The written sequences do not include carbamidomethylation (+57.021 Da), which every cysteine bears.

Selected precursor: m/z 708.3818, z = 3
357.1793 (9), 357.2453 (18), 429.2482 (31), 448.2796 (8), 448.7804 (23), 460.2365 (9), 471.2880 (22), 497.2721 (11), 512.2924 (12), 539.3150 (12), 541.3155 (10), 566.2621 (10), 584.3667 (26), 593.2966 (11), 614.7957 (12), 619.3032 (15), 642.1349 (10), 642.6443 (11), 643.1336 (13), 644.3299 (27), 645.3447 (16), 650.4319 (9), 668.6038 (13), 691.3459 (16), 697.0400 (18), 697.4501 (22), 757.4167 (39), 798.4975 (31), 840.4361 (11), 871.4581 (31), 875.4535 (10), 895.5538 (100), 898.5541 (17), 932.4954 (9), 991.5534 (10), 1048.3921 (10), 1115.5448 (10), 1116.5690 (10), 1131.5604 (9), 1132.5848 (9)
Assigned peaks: y3 +PIK = 357.2453, y4 +N = 471.2880, y5 +L = 584.3667, y6 +L = 697.4501, y7 +T = 798.4975, y8 +P = 895.5538, y8++ = 448.2796, b4 = 429.2482, b6 +TN = 644.3299, b7 +I = 757.4167, b8 +N = 871.4581, internal PTLLN = 539.3150
Candidates, best first:
* FPALTNINENNPTLLNPIK	0.99
Modifications: none
Chemical formula: C96H155N25O29
Bonds covered: 10 of 18
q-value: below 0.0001
Order taken from the database: F1-L4, T5-N6, E9-N11, P17-K19

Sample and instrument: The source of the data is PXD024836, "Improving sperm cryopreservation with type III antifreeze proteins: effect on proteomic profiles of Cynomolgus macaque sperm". Sample conditions: organism: Macaca fascicularis; material: sperm. Proteins were subjected to digestion with trypsin. Instrument used: timsTOF Pro.